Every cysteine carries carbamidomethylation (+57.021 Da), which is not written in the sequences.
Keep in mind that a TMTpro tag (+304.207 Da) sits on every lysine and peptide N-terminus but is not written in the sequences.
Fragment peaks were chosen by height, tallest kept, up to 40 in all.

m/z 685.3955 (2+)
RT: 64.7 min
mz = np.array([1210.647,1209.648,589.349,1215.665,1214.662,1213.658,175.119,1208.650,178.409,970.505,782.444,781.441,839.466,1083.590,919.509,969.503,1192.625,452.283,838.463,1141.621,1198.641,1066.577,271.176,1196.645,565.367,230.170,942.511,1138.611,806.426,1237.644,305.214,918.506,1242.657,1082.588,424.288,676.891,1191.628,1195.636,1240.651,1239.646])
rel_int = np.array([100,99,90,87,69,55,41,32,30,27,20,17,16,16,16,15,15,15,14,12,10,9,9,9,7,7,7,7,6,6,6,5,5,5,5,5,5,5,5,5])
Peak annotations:
- y1, 175.119
- y5, 589.349
- y8, 918.506
- b1, 452.283
- b2, 565.367
- b4, 781.441
- b5, 838.463
- b6, 969.503
- b7, 1082.588
- y2-NH3, 271.176
- a1, 424.288
- intact tag, 305.214
Likeliest peptide: FLTDGMLLR (prob. 99%)
Modifications: only the fixed ones; Precursor error: +0.3 ppm; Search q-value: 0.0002; Source protein: ATP-dependent RNA helicase DHX33 (DHX33, Q9H6R0); Position in protein: 169-177; Protein's organism: Homo sapiens; Neutral mass: 1368.776 Da; Stretches of unproven order: T3-D4

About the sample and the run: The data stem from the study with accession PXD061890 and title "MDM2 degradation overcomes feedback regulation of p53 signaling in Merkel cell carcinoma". Species of origin: Homo sapiens. The enzyme used for digestion was trypsin. These are HCD spectra acquired on Orbitrap Fusion Lumos.